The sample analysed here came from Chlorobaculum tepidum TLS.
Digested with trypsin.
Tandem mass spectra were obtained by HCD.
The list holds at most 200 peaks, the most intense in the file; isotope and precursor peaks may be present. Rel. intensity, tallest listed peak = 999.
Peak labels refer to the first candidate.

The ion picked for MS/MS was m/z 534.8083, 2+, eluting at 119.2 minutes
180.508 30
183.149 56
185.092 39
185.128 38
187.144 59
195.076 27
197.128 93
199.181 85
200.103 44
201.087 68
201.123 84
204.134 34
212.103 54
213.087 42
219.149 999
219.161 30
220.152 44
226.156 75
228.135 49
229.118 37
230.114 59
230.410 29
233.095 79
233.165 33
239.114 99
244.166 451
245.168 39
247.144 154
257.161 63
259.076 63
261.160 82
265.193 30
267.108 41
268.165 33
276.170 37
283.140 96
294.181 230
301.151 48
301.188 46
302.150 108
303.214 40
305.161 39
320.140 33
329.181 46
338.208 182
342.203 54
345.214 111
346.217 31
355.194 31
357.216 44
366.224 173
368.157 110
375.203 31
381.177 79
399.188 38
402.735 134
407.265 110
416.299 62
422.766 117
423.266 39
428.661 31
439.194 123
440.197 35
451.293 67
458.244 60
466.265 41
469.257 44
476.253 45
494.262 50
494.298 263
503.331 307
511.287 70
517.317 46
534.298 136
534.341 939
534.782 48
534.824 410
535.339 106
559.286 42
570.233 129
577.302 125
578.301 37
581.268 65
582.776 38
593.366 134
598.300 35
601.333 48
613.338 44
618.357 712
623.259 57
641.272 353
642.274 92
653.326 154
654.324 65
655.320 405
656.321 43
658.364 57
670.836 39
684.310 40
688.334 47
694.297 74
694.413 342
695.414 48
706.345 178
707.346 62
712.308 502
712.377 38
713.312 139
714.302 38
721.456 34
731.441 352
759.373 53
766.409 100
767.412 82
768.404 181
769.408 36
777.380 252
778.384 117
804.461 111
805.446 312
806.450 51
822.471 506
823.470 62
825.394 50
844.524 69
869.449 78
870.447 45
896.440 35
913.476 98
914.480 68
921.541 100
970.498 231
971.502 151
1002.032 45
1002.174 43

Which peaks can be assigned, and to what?
294.18 y2
407.27 y3
494.30 y4
593.37 y5
694.41 y6
822.47 y7
921.54 y8
247.14 b2
375.20 b3
476.25 b4
276.17 y2-H2O
804.46 y7-H2O
805.45 y7-NH3
402.74 y7-H2O²⁺
458.24 b4-H2O
219.15 a2
329.18 internal VQT
220.15 a2 M+1
695.41 y6 M+1
806.45 y7-NH3 M+1
823.47 y7 M+1

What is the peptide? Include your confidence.
FVQTVSLFK
Certainty: almost certain, 99%
Likely interfering peptide: THEAMAALAETMTPK/3 at m/z 534.59, with b2 239.11, y2 244.17, y3 345.21, b3 368.16, b4 439.19, b5 570.23, y5 577.30, b6 641.27, y6 706.35, b7 712.31, y7 777.38, b8 825.39